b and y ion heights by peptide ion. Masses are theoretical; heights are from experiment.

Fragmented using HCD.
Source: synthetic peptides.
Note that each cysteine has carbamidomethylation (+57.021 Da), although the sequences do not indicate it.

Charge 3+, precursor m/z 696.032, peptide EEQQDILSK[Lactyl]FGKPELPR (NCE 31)
175.119 85 y1
259.092 14 b2
272.172 39 y2
370.227 22 y6^2
385.256 11 y3
514.298 8 y4
515.210 7 b4
572.330 20 y9^2
611.351 100 y5
615.846 26 y10^2
672.388 64 y11^2
728.930 43 y12^2
786.443 51 y13^2
796.468 32 y7
850.473 17 y14^2
851.420 27 b14^2
907.962 12 b15^2
943.437 2 b8
943.536 73 y8
956.489 5 b16^2
1143.652 6 y9
1230.684 1 y10
1571.879 2 y13

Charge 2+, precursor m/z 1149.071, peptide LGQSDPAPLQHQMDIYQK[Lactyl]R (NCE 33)
171.113 3 b2
175.119 21 y1
299.171 13 b3
375.235 10 y2
386.203 4 b4
501.230 16 b5
503.294 14 y3
598.283 3 b6
645.817 10 y9^2
666.357 29 y4
669.320 23 b7
709.846 7 y10^2
766.373 4 b8
766.388 4 y11^2
779.441 67 y5
814.914 100 y12^2
850.433 8 y13^2
879.457 4 b9
894.468 24 y6
898.959 84 y14^2
956.473 7 y15^2
999.989 7 y16^2
1025.508 36 y7
1092.529 6 y18^2
1144.575 7 b11
1153.567 43 y8
1272.633 3 b12
1290.626 76 y9
1403.674 5 b13
1418.684 68 y10
1518.701 8 b14
1531.769 6 y11
1628.821 64 y12
1699.858 7 y13
1796.911 22 y14

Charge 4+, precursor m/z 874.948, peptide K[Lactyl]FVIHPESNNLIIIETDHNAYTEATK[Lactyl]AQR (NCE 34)
175.119 44 y1
303.178 13 y2
326.173 70 y8^3
348.192 25 b2
374.215 28 y3
447.260 26 b3
462.253 8 b7^2
560.344 9 b4
562.790 17 b9^2
570.288 4 y9^2
574.331 19 y4
605.807 13 y10^2
619.812 100 b10^2
675.378 33 y5
676.354 25 b11^2
697.403 37 b5
731.358 22 y12^2
746.416 42 y6
788.871 9 y13^2
839.395 17 y14^2
903.916 20 y15^2
923.499 17 b7
960.458 42 y16^2
976.506 60 y8
1010.531 10 b8
1017.000 66 y17^2
1017.511 90 y26^3
1065.538 12 b27^3
1073.542 34 y18^2
1124.573 25 b9
1130.084 5 y19^2
1139.569 45 y9
1179.608 6 b20^2
1210.606 38 y10
1238.616 53 b10
1324.649 41 y11
1351.700 29 b11
1400.691 6 y24^2
1461.708 16 y12
1464.785 10 b12
1576.735 8 y13
1677.783 9 y14

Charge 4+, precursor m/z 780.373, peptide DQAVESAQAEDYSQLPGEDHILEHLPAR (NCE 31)
172.108 3 y3^2
175.119 26 y1
244.093 42 b2
246.156 4 y2
315.130 36 b3
343.209 23 y3
414.198 20 b4
418.243 2 y7^2
474.785 1 y8^2
495.260 17 y13^3
543.241 9 b5
543.314 7 y9^2
593.352 14 y5
600.828 4 y10^2
693.860 2 y12^2
701.310 8 b7
722.394 9 y6
742.386 100 y13^2
798.928 27 y14^2
829.369 5 b8
835.478 6 y7
859.417 3 y23^3
888.400 3 b24^3
900.406 7 b9
902.432 1 y24^3
988.005 2 y17^2
1045.519 2 y18^2
1085.621 7 y9
1142.504 1 b21^2
1145.559 7 y20^2
1200.648 2 y10
1288.622 1 y23^2
1307.539 1 b12
1394.571 1 b13
1635.713 1 b15

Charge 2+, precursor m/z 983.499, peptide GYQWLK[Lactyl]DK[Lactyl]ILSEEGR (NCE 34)
175.119 24 y1
221.092 26 b2
232.140 35 y2
349.151 47 b3
361.183 27 y3
490.226 14 y4
535.230 20 b4
577.258 57 y5
648.314 11 b5
690.342 55 y6
803.412 33 b12^2
803.426 33 y7
848.430 5 b6
963.457 4 b7
1003.542 53 y8
1118.569 69 y9
1318.685 100 y10
1431.769 49 y11
1617.848 28 y12

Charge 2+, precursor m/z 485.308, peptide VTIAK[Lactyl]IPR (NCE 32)
175.119 10 y1
201.123 41 b2
272.172 31 y2
293.190 3 y4^2
314.207 5 b3
328.708 9 y5^2
385.250 39 y6^2
385.256 39 y3
398.252 1 b7^2
435.774 1 y7^2
585.372 45 y4
656.409 100 y5
698.445 1 b6
769.493 72 y6
870.541 23 y7

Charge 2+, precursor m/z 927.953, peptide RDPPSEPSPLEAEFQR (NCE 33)
175.119 18 y1
272.135 100 b2
450.246 7 y3
603.293 4 b11^2
650.326 9 y5
682.315 13 b6
792.389 11 y14^2
866.400 4 b8
1173.590 20 y10
1205.580 13 b11
1389.664 3 y12
1405.659 9 b13
1486.717 3 y13
1552.728 2 b14
1583.770 76 y14
1680.786 3 b15

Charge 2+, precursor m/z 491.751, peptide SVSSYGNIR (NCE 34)
175.119 19 y1
187.108 23 b2
274.140 3 b3
288.203 2 y2
311.669 2 y5^2
402.246 2 y3
448.235 1 y8^2
459.267 17 y4
622.331 19 y5
709.363 19 y6
796.395 100 y7

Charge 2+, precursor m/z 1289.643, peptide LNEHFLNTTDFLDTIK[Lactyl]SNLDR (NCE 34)
175.119 83 y1
228.134 24 b2
290.146 6 y2
357.177 12 b3
403.230 6 y3
494.236 80 b4
517.273 10 y4
604.305 36 y5
641.304 100 b5
754.388 47 b6
804.421 34 y6
805.407 7 y13^2
868.431 20 b7
917.505 15 y7
969.479 10 b8
969.494 10 y16^2
1018.553 88 y8
1111.558 17 y18^2
1133.580 36 y9
1185.553 17 b10
1246.664 29 y10
1332.622 17 b11
1393.732 64 y11
1445.706 10 b12
1508.759 31 y12
1609.807 28 y13
1710.854 37 y14
1824.897 57 y15
1937.981 47 y16

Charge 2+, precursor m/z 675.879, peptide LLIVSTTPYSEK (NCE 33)
147.113 3 y1
227.175 100 b2
276.155 3 y2
340.259 24 b3
363.187 14 y3
439.328 2 b4
526.251 3 y4
623.304 72 y5
724.351 14 y6
825.399 17 y7
912.431 85 y8
1011.499 67 y9
1124.583 36 y10
1237.667 2 y11

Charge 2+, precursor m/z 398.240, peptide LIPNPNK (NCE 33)
147.113 7 y1
227.175 9 b2
261.156 13 y2
285.156 14 y5^2
358.208 100 y3
472.251 16 y4
569.304 41 y5

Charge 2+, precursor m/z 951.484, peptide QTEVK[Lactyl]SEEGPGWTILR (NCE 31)
175.119 100 y1
230.114 59 b2
288.203 13 y2
359.156 50 b3
401.287 15 y3
458.225 57 b4
502.335 13 y4
579.270 5 b10^2
622.817 4 y11^2
658.341 11 b5
688.414 2 y5
722.875 2 y12^2
745.436 3 y6
842.488 28 y7
864.428 12 b15^2
899.510 33 y8
1028.552 10 y9
1157.595 20 y10
1244.627 67 y11
1444.743 22 y12
1501.681 3 b13
1543.812 7 y13
1672.854 2 y14

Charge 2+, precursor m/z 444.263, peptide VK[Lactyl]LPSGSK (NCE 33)
147.113 8 y1
234.145 5 y2
238.129 1 y5^2
291.166 12 y3
300.192 42 b2
378.198 13 y4
394.729 3 y7^2
413.276 6 b3
475.251 100 y5
588.335 71 y6
597.361 1 b5
654.382 1 b6
741.414 1 b7
788.451 26 y7